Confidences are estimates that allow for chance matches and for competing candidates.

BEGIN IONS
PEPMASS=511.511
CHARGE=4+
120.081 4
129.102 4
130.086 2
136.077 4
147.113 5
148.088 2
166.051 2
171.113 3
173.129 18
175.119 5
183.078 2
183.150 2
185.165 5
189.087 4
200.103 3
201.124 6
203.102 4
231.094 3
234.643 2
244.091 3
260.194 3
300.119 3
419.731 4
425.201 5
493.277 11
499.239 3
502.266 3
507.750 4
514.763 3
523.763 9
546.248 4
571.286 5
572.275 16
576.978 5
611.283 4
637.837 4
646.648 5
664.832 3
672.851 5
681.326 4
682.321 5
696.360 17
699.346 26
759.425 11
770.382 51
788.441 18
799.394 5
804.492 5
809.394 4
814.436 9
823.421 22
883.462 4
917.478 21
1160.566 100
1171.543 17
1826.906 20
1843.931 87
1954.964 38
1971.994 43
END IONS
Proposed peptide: AQDRLDALNEELEQSRR
Certainty: 99%
Modifications: none
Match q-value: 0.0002
Precursor neutral mass: 2042.015 Da
Annotated peaks: 175.119 y1 | 183.078 b2-NH3 | 200.103 b2 | 514.763 y8-H2O++ | 523.763 y8++ | 572.275 y9-NH3++ | 576.978 y14+++ | 672.851 y11++ | 681.326 b6-H2O | 682.321 b6-NH3 | 699.346 b6 | 770.382 b7 | 788.441 y6 | 883.462 b8 | 917.478 y7 | 1160.566 y9 | 1826.906 y15-NH3 | 1843.931 y15 | 1954.964 y16-NH3 | 1971.994 y16

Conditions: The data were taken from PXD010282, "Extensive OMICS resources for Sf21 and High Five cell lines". Species listed for the study: Spodoptera frugiperda and Trichoplusia ni. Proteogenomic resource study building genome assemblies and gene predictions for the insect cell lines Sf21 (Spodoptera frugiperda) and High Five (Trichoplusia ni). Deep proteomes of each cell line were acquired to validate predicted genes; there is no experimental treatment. The sample: strain: High Five; material: cells; extract: tryptic peptides, high pH reversed-phase prefractionated; method: MaxQuant Andromeda peak list, HCD FTMS. Digested with trypsin. Multiply charged fragments may be listed at their singly charged m/z, since the data were charge-deconvoluted.